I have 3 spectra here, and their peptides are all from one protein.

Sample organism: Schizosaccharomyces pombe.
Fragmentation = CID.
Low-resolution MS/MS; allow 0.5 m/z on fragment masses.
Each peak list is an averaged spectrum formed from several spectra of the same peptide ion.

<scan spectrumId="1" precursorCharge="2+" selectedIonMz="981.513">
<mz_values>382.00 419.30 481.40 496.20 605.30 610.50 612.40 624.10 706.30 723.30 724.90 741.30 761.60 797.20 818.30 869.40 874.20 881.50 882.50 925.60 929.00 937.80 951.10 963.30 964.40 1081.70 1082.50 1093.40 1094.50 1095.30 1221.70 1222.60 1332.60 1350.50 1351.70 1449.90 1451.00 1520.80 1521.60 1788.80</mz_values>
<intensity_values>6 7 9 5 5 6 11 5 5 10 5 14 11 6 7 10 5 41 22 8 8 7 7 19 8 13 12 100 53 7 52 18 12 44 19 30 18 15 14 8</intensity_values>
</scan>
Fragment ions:
419.30,y3+
496.20,b5-NH3+
605.30,y5+
612.40,b6+
723.30,b7-H2O+
741.30,b7+
869.40,b8+
881.50,y7+
882.50,y7+ M+1
1081.70,b10+
1093.40,y9+
1094.50,y9+ M+1
1221.70,y10+
1222.60,y10+ M+1
1332.60,y11-H2O+
1350.50,y11+
1351.70,y11+ M+1
1449.90,y12+
1451.00,y12+ M+1
1520.80,y13+
ID: LSQIAVEKPDYLSVEDR
Confidence: firm, 99%

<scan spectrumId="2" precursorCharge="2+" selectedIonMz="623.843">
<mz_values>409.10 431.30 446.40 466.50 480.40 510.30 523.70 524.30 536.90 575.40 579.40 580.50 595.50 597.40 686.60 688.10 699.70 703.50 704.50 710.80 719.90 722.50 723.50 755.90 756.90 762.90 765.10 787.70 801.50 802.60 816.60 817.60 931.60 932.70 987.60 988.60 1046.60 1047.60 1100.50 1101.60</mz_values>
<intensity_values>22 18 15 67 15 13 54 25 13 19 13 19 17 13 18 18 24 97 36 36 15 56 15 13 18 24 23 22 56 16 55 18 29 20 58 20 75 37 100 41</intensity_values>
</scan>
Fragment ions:
409.10,y6++
431.30,b4+
446.40,y3+
466.50,y7++
580.50,y9++
703.50,y5+
704.50,y5+ M+1
801.50,b7+
802.60,b7+ M+1
816.60,y6+
817.60,y6+ M+1
931.60,y7+
932.70,y7+ M+1
987.60,b8+
988.60,b8+ M+1
1046.60,y8+
1047.60,y8+ M+1
1100.50,b9+
1101.60,b9+ M+1
ID: SLDDITRWLK
Confidence: firm, 99%

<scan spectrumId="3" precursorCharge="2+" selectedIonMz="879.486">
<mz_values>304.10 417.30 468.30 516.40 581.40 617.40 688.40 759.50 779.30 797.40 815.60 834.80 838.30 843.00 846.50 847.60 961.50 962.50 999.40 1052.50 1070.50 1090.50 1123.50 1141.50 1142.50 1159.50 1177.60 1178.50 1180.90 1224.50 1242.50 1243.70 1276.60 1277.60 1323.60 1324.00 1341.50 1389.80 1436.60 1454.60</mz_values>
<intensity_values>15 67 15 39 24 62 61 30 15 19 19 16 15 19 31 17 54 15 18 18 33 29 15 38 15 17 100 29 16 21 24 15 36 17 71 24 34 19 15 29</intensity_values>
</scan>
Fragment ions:
304.10,y2+
417.30,y3+
516.40,y4+
581.40,b6+
617.40,y5+
688.40,y6+
759.50,y7+
797.40,b8+
846.50,y8+
847.60,y8+ M+1
961.50,y9+
962.50,y9+ M+1
999.40,b10+
1052.50,b11-H2O+
1070.50,b11+
1090.50,y10+
1123.50,b12-H2O+
1141.50,b12+
1142.50,b12+ M+1
1159.50,y11-H2O+
1177.60,y11+
1178.50,y11+ M+1
1224.50,b13-H2O+
1242.50,b13+
1243.70,b13+ M+1
1276.60,y12+
1277.60,y12+ M+1
1323.60,b14-H2O+
1341.50,b14+
1389.80,y13+
1436.60,b15-H2O+
1454.60,b15+
ID: LAAILVSEDSAATVIER
Confidence: firm, 99%

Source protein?
Aminopeptidase 1 (ape1, Q9USX1).

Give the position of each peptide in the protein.
LAAILVSEDSAATVIER (293-309), LSQIAVEKPDYLSVEDR (563-579), SLDDITRWLK (868-877).

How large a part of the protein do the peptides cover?
44 of the 882 residues, or 5%.